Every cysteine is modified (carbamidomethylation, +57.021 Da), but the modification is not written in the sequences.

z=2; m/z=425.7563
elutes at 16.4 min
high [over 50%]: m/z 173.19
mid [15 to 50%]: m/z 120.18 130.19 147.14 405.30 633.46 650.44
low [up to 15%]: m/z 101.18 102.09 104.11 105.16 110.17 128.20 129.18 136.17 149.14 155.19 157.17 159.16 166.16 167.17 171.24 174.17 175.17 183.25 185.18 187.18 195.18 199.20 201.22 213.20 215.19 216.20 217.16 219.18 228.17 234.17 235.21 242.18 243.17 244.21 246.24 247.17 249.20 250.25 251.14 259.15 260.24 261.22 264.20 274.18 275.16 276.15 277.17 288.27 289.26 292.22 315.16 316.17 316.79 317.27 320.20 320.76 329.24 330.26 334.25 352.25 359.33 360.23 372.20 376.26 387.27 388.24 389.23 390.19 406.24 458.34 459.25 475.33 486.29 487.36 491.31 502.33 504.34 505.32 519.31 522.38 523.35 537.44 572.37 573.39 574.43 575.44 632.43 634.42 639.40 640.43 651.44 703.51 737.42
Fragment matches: 173.19 (a2), 650.44 (y5), 147.14 (y1), 130.19 (y1-NH3), 246.24 (y2), 201.22 (b2), 522.38 (y4), 129.18 (y1-H2O), 651.44 (y5 M+1), 632.43 (y5-H2O), 359.33 (y3), 136.17 (immonium Y), 183.25 (b2-H2O), 523.35 (y4 M+1), 329.24 (b3), 228.17 (y2-H2O)
Best candidate: SIQYLVK (0.99)
Mods: none
Calculated mass: 849.4960 Da
Matched intensity: 39%
Cleavages seen: 5 of 6
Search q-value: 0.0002
From protein: Peptidase (Nmar_0333, A9A445)
Residues: 1030-1036
Observed mass: 849.498 Da
Stretches of unproven order: S1-I2

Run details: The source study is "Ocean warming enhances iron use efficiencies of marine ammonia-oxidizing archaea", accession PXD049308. Organism of origin: Nitrosopumilus maritimus SCM1. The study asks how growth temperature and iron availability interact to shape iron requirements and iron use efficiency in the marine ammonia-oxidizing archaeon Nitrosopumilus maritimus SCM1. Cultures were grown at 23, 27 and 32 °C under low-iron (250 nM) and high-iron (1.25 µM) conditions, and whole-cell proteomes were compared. The sample: strain: SCM1; material: whole cells; medium: trace metal clean medium with 1 mM ammonia. enzyme=trypsin. Spectra from Orbitrap Fusion. Low-resolution MS/MS; allow 0.5 m/z on fragment masses.